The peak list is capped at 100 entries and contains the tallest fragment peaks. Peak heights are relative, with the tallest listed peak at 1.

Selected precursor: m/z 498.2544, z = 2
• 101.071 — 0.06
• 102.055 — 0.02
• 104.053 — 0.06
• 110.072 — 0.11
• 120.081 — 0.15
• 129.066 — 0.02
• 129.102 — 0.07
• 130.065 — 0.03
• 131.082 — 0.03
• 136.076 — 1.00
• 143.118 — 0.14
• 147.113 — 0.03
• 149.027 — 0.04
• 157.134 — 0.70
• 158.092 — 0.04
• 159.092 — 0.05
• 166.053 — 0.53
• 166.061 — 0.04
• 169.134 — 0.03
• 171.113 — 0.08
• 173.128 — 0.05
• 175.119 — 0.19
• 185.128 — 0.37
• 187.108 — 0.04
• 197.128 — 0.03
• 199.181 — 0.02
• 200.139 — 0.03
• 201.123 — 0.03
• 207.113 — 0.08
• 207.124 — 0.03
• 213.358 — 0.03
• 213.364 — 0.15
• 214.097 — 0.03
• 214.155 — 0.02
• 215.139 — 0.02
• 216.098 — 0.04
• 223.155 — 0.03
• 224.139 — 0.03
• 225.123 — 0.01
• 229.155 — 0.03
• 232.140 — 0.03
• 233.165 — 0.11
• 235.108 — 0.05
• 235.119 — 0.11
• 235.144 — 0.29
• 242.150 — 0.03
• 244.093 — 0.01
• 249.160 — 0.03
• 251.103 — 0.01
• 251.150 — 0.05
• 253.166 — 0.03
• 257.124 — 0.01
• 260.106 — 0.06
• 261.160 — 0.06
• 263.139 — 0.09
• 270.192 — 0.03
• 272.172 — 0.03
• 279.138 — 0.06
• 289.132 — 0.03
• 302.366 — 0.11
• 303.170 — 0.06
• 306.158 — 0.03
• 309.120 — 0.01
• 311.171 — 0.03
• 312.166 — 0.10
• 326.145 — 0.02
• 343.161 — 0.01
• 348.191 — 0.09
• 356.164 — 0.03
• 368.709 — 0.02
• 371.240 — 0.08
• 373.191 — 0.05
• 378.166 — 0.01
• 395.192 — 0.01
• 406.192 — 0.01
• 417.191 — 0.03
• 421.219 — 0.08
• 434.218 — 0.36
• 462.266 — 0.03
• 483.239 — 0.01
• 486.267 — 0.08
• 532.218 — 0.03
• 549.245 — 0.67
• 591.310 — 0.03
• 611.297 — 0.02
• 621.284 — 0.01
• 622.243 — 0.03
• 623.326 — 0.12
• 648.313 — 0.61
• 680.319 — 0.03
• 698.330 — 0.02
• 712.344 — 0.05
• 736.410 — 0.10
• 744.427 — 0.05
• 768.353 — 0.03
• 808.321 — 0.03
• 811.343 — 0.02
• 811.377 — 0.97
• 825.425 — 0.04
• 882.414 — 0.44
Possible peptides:
#1 LAYVDQMR, very strong
Molecular formula: C43H70N12O13S; Monoisotopic mass: 994.4906 Da; Intensity explained: 62%; Bonds covered: 7 of 7; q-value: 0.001; Source protein: Energy-dependent translational throttle protein EttA (ettA, A0A378K2R6); Location: 390-397; Neutral mass: 994.494 Da; Order taken from the database: none
Ion assignments:
imm. Q 101.07
imm. M 104.05
imm. Y 136.08
a2 157.13
y1-NH3 158.09
y1 175.12
b2 185.13
int(AY-CO) 207.11
int(DQ-CO) 216.10
int(AY) 235.11
int(YV-CO) 235.14
int(DQ) 244.09
int(QM) 260.11
int(YV) 263.14
y2-NH3 289.13
y2 306.16
int(VDQ) 343.16
b3 348.19
int(YVD) 378.17
y6^2 406.19
y3-NH3 417.19
y3 434.22
y4-NH3 532.22
y4 549.25
y5 648.31
y6 811.38
y7 882.41

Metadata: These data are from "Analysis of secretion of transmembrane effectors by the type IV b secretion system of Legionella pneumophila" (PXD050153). The sample was obtained from Legionella pneumophila. The protein sample was treated with trypsin for digestion. Acquired on Q Exactive with HCD.